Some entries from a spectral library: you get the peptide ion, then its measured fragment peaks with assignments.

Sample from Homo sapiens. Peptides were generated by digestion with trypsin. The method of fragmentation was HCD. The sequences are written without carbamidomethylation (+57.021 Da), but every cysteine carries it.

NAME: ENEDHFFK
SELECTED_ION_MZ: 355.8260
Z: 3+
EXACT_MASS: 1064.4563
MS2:
102.055 / 19 [a1]
103.039 / 6
110.071 / 35 [imm H]
120.081 / 100 [imm F]
129.066 / 9
129.102 / 62 [y1-H2O]
130.086 / 36 [y1-NH3]
139.050 / 6
147.113 / 43 [y1]
181.061 / 24
199.072 / 6
209.056 / 16
226.081 / 16 [b2-H2O]
253.093 / 7 [internal DH]
267.148 / 7
285.010 / 17
285.133 / 6 [internal HF]
289.657 / 22 [y4²⁺]
294.181 / 22 [y2]
329.652 / 23
332.140 / 28
336.131 / 7
337.120 / 7
338.139 / 12
347.172 / 13 [y5²⁺]
364.124 / 14
400.162 / 7 [internal DHF]
402.687 / 47 [y6-H2O²⁺]
411.691 / 6 [y6²⁺]
435.114 / 8
441.250 / 23 [y3]
442.193 / 17
451.195 / 25
460.203 / 6 [y7-NH3²⁺]
465.193 / 8
483.197 / 7
511.193 / 12
572.172 / 11
578.308 / 8 [y4]
590.183 / 6
Confidence: 0.99

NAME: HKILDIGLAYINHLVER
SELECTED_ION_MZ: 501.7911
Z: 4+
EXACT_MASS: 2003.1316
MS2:
110.072 / 81 [imm H]
120.081 / 56
129.102 / 78
133.086 / 61
136.076 / 100 [imm Y]
143.118 / 60 [internal IG-CO]
147.113 / 10
171.112 / 32 [internal IG]
175.119 / 56 [y1]
185.166 / 15
187.144 / 21
199.180 / 19
201.123 / 26 [internal LD-CO]
207.112 / 34 [internal AY-CO]
229.119 / 15 [internal LD]
235.107 / 14 [internal AY]
242.149 / 21 [internal GLA]
249.159 / 28
266.160 / 18 [b2]
290.183 / 10
327.189 / 20 [y5²⁺]
338.214 / 18
346.725 / 23
355.090 / 16
361.234 / 16 [b3-H2O]
384.211 / 22 [y6²⁺]
403.230 / 37 [y3]
440.754 / 17 [y7²⁺]
516.317 / 29 [y4]
522.285 / 22 [y8²⁺]
557.801 / 27 [y9²⁺]
607.355 / 25 [b5]
653.371 / 49 [y5]
660.416 / 24
767.415 / 68 [y6]
777.459 / 16 [b7]
790.481 / 9
880.505 / 29 [y7]
881.495 / 21
1043.554 / 21 [y8]
Confidence: 0.99

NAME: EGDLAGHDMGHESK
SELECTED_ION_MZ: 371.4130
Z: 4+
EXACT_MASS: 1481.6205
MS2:
102.055 / 10 [a1]
110.072 / 16 [imm H]
127.050 / 6
129.102 / 14 [y1-H2O]
130.086 / 8 [y1-NH3]
136.076 / 15
141.066 / 8
143.118 / 6
147.113 / 16 [y1]
169.061 / 10 [b2-H2O]
170.060 / 4
195.088 / 9
201.123 / 17
234.145 / 10 [y2]
250.627 / 4 [y4²⁺]
256.201 / 4
266.123 / 4 [internal AGH]
268.978 / 5
284.087 / 5 [b3-H2O]
285.010 / 61
303.021 / 4
310.176 / 10
314.136 / 18 [y8³⁺]
327.238 / 5
333.143 / 18 [y9³⁺]
344.658 / 4 [y6²⁺]
345.180 / 6 [y3-H2O]
355.070 / 100
356.822 / 24 [y10³⁺]
373.081 / 4
381.150 / 4 [internal AGHD]
425.203 / 6
442.267 / 9
461.694 / 4 [y8-H2O²⁺]
470.699 / 11 [y8²⁺]
481.689 / 4
499.212 / 13 [y9²⁺]
534.730 / 19 [y10²⁺]
557.288 / 14
803.332 / 8 [y7]
Confidence: 0.99